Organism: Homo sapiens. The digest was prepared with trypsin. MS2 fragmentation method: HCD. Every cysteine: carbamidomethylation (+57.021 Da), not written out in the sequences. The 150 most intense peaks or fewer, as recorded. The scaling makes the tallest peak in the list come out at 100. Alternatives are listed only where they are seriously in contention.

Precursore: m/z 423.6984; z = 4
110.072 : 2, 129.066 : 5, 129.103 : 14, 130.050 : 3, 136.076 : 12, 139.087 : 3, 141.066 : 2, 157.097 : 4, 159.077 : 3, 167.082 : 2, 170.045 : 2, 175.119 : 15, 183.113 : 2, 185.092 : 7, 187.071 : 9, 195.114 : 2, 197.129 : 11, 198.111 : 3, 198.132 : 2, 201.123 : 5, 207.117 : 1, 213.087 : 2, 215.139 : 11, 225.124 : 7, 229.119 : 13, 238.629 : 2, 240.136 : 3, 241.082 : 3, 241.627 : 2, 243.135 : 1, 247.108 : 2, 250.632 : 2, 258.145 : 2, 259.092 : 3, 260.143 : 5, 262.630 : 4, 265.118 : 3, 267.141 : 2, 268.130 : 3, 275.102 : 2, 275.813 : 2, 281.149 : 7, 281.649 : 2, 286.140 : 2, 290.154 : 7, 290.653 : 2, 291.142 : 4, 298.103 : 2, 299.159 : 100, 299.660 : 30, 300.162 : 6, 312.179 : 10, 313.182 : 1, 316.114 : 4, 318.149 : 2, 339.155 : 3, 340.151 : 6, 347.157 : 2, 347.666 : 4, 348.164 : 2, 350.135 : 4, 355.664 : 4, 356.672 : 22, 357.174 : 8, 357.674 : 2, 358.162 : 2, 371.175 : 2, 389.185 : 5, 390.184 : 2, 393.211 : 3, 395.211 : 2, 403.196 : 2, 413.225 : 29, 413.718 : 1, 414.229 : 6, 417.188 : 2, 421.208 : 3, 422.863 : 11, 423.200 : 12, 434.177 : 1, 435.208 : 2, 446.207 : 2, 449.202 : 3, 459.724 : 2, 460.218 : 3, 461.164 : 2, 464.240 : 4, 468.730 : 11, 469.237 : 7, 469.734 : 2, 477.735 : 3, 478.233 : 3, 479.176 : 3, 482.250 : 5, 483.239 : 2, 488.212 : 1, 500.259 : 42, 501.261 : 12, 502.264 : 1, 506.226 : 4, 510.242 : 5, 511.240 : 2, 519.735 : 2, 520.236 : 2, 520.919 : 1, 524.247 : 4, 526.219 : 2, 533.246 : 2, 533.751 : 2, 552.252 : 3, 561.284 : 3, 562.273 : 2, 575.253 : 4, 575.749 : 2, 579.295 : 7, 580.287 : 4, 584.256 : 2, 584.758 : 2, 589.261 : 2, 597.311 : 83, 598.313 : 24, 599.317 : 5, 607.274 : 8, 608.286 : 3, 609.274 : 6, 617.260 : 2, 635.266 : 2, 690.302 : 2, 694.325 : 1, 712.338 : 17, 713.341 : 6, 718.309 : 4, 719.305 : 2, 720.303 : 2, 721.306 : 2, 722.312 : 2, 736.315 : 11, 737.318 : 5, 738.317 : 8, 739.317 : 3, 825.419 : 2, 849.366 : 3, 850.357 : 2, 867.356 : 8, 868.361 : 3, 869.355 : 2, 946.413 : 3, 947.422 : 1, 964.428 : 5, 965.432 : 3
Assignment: MKEYGEQ(+0.98)IDPSTHR
Confidence: confident
Chemical formula: C71H110N20O26S
Monoisotopic mass: 1690.7621 Da
Share of listed intensity explained: 75%
Backbone bonds with an ion: 13 of 13
Protein match: Protein canopy homolog 2 (CNPY2, Q9Y2B0)
Position in protein: 89-102
Protein's organism: Homo sapiens
Observed mass: 1690.764 Da
Stretches of unproven order: none
Peak labels: 299.159 [y5++] | 597.311 [y5] | 500.259 [y4] | 299.660 [y5++ M+1] | 413.225 [y3] | 598.313 [y5 M+1] | 356.672 [y6++] | 712.338 [y6] | 175.119 [y1] | 229.119 [internal ID] | 136.076 [Imm-Y] | 423.200 [internal PSTH] | 501.261 [y4 M+1] | 468.730 [y8-H2O++] | 215.139 [internal Q(+0.98)I-CO] | 312.179 [y2] | 187.071 [internal GE] | 738.317 [b6] | 867.356 [b7] | 357.174 [y6++ M+1] | 290.154 [y5-H2O++] | 185.092 [internal PS] | 469.237 [y8-H2O++ M+1] | 579.295 [y5-H2O] | 300.162 [y5++ M+2] | 414.229 [y3 M+1] | 609.274 [b5] | 713.341 [y6 M+1] | 599.317 [y5 M+2] | 389.185 [b3] | 201.123 [internal ID-CO] | 482.250 [y4-H2O] | 260.143 [b2] | 157.097 [internal PS-CO] | 580.287 [y5-NH3] | 316.114 [internal GEQ(+0.98)] | 347.666 [y6-H2O++] | 350.135 [internal EYG] | 240.136 [internal KE-H2O] | 421.208 [internal KEY] | 478.233 [internal KEYG] | 739.317 [b6 M+1] | 479.176 [internal EYGE] | 268.130 [internal PST-H2O] | 259.092 [internal EQ(+0.98)] | 868.361 [b7 M+1] | 477.735 [y8++] | 241.082 [internal EQ(+0.98)-H2O] | 159.077 [internal GE-CO] | 198.111 [y3-H2O++] | 552.252 [b4] | 250.632 [y4++] | 720.303 [b6-H2O] | 298.103 [internal GEQ(+0.98)-H2O] | 348.164 [y6-NH3++] | 533.246 [y9-H2O++] | 213.087 [internal DP] | 167.082 [internal PS-H2O] | 825.419 [y7] | 286.140 [internal PST] | 395.211 [y3-H2O] | 241.627 [y4-H2O++] | 371.175 [b3-H2O] | 290.653 [y5-H2O++ M+1] | 110.072 [Imm-H] | 533.751 [y9-H2O++ M+1] | 357.674 [y6++ M+2] | 358.162 [internal Q(+0.98)ID] | 469.734 [y8-H2O++ M+2] | 390.184 [b3 M+1] | 258.145 [internal KE] | 721.306 [b6-H2O M+1] | 403.196 [internal KEY-H2O] | 275.813 [y7+++] | 434.177 [b7++] | 313.182 [y2 M+1] | 694.325 [y6-H2O] | 520.919 [y13+++] | 502.264 [y4 M+2] | 243.135 [internal Q(+0.98)I] | 207.117 [y3++]